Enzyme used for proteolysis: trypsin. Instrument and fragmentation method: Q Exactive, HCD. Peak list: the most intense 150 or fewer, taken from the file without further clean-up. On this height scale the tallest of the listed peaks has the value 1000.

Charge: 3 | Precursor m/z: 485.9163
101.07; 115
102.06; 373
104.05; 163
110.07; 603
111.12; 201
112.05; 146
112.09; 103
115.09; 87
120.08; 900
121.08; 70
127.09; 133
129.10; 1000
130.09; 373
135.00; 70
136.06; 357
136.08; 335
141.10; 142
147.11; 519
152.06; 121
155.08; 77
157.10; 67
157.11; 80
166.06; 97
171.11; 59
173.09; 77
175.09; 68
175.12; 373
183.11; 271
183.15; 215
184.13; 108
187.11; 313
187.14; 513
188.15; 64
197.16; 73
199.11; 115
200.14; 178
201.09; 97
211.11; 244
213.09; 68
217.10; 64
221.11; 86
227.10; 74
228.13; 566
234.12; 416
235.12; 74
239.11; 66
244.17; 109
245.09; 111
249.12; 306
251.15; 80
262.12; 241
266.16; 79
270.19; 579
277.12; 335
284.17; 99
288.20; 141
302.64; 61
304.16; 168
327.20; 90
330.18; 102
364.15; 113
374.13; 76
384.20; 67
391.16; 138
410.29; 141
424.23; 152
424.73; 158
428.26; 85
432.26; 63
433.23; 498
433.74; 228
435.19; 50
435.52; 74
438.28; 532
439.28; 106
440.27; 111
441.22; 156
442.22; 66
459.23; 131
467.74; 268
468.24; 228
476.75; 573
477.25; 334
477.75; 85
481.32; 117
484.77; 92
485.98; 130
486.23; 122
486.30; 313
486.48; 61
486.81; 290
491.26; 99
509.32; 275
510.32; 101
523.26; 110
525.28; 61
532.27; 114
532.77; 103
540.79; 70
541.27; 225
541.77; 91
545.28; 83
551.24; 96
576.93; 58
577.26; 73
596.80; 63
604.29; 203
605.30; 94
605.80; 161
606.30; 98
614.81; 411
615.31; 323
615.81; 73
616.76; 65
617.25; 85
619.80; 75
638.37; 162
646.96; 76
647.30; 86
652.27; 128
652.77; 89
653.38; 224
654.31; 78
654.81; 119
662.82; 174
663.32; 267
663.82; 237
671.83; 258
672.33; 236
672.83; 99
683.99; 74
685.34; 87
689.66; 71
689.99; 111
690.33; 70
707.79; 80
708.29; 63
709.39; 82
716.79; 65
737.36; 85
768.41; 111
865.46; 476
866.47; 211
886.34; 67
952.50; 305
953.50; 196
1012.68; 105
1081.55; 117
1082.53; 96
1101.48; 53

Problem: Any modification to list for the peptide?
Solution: No, nothing to report.

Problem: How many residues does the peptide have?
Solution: The peptide is 12 residues long.

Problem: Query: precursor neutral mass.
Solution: 1454.727 Da = 3 × (m/z − 1.00728).

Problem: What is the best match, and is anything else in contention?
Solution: INFESPDNVRHK (confident)

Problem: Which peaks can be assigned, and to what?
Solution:
| m/z | ion |
|---|---|
| 129.10 | y1-H2O |
| 120.08 | immonium F |
| 110.07 | immonium H |
| 476.75 | y8^2 |
| 228.13 | b2 |
| 147.11 | y1 |
| 433.23 | y7^2 |
| 865.46 | y7 |
| 614.81 | y10^2 |
| 102.06 | immonium E |
| 130.09 | y1-NH3 |
| 477.25 | y8^2 isotope |
| 615.31 | y10^2 isotope |
| 952.50 | y8 |
| 467.74 | y8-H2O^2 |
| 663.32 | y11-NH3^2 |
| 671.83 | y11^2 |
| 211.11 | b2-NH3 |
| 663.82 | y11-NH3^2 isotope |
| 672.33 | y11^2 isotope |
| 468.24 | y8-H2O^2 isotope |
| 433.74 | y7^2 isotope |
| 541.27 | y9^2 |
| 653.38 | y5 |
| 866.47 | y7 isotope |
| 953.50 | y8 isotope |
| 200.14 | a2 |
| 662.82 | y11-H2O^2 |
| 605.80 | y10-H2O^2 |
| 424.73 | y7-H2O^2 isotope |
| 424.23 | y7-H2O^2 |
| 391.16 | NFE internal |
| 532.27 | y9-H2O^2 |
| 364.15 | FES internal |
| 440.27 | y3 |
| 768.41 | y6 |
| 112.09 | immonium R-NH3 |
| 672.83 | y11^2 2nd isotope |
| 284.17 | y2 |
| 541.77 | y9^2 isotope |
| 327.20 | y5^2 |
| 477.75 | y8^2 2nd isotope |
| 266.16 | y2-H2O |
| 615.81 | y10^2 2nd isotope |
| 121.08 | immonium F isotope |

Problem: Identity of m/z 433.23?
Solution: m/z 433.23 is assigned as y7^2, that is, the last 7 residues (PDNVRHK), charge 2+.

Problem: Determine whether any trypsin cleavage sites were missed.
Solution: After R10; 1 in total.